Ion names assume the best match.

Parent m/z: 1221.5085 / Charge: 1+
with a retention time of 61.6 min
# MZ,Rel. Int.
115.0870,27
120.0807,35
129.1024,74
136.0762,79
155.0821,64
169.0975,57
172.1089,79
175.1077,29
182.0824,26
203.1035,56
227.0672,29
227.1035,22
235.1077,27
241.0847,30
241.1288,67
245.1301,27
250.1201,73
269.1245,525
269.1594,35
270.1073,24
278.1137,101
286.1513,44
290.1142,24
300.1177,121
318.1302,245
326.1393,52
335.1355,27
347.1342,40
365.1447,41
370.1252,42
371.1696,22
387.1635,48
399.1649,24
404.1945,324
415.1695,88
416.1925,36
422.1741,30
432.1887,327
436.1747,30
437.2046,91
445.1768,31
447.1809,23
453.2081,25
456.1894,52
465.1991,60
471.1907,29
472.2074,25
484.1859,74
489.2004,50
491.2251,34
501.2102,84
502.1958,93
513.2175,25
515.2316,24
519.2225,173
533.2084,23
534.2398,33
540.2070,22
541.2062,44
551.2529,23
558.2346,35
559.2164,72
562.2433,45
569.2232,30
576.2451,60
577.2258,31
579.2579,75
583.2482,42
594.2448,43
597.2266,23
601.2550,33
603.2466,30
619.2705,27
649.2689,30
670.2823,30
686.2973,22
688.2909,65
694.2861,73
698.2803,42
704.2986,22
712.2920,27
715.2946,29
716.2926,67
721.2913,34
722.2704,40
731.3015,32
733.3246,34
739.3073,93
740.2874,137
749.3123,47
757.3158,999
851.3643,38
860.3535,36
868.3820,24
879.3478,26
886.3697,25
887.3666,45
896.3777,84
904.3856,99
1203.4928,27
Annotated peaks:
m/z 182.08: y1
m/z 326.14: y3
m/z 489.20: y4
m/z 603.25: y5
m/z 757.32: y7
m/z 904.39: y8
m/z 203.10: b2
m/z 318.13: b3
m/z 465.20: b4
m/z 562.24: b5
m/z 619.27: b6
m/z 733.32: b7
m/z 896.38: b8
m/z 471.19: y4-H2O
m/z 739.31: y7-H2O
m/z 740.29: y7-NH3
m/z 886.37: y8-H2O
m/z 887.37: y8-NH3
m/z 601.26: b6-H2O
m/z 715.29: b7-H2O
m/z 716.29: b7-NH3
m/z 879.35: b8-NH3
m/z 175.11: a2
m/z 437.20: a4
m/z 868.38: a8
m/z 1203.49: precursor-H2O
m/z 269.12: internal PGN
m/z 335.14: internal GNY
m/z 347.13: internal NYS-H2O
m/z 365.14: internal NYS
m/z 416.19: internal FPGN
m/z 432.19: internal PGNY
m/z 519.22: internal PGNYS
m/z 576.25: internal PGNYSG
m/z 120.08: imm F
m/z 136.08: imm Y
Putative IDs:
- TTDFPGNYSGY - firm
Modifications: none
Theoretical neutral mass: 1220.4986 Da
Precursor mass error: +2.2 ppm
Bond coverage: 8 of 10
Protein's organism: Homo sapiens
Neutral mass: 1220.501 Da

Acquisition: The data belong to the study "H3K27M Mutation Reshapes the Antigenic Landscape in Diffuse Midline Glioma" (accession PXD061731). Species sampled: Homo sapiens. Recorded for this sample: strain: BT245; material: cells; genotype: H3K27M mutant (parental); health: diffuse midline glioma, H3K27-altered; treatment: untreated; medium: tumour stem medium; extract: HLA class I immunoprecipitation (W6/32). Protease digestion: not performed. The spectra come from Orbitrap Exploris 480, and fragmentation was by HCD.